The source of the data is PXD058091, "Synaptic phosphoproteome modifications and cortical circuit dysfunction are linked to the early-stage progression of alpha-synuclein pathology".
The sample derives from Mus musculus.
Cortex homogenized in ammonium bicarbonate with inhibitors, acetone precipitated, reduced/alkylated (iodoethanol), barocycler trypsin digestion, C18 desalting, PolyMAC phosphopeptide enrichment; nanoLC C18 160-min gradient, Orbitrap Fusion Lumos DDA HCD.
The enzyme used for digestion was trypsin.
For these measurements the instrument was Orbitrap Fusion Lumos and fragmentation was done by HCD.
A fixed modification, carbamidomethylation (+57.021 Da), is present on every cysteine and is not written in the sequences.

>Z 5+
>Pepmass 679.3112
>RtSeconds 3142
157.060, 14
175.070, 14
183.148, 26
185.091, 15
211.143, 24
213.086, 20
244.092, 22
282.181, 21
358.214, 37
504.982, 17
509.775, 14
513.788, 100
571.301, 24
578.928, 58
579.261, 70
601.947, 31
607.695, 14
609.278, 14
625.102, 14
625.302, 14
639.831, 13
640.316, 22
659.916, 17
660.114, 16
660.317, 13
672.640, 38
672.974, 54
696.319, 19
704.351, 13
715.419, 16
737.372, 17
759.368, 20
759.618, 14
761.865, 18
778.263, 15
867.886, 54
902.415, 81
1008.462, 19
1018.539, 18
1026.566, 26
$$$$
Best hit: SSSPTSHWKPLAPDPS[Phospho]DDEHDPVDSISRPR - probable
Modified residues: phosphorylation on S16
Elemental formula: C141H215N42O54P
Monoisotopic mass: 3391.5106 Da
Intensity explained: 50%
Backbone bonds with an ion: 7 of 29
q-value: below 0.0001
Organism: Mus musculus
Peak annotations:
mz,ion
513.788,y9^2
902.415,y16-H3PO4^2
358.214,y6^2
183.148,int(PL-CO)
1026.566,y9
211.143,int(PL)
571.301,y10^2
244.092,b3-H2O
282.181,int(PLA)
213.086,int(PD)
1008.462,y18-H3PO4^2
761.865,y13^2
737.372,int(PTSHWK)
715.419,y6
185.091,int(SP)
609.278,int(PTSHW)
175.070,b2
157.060,b2-H2O
704.351,y12^2
639.831,y11^2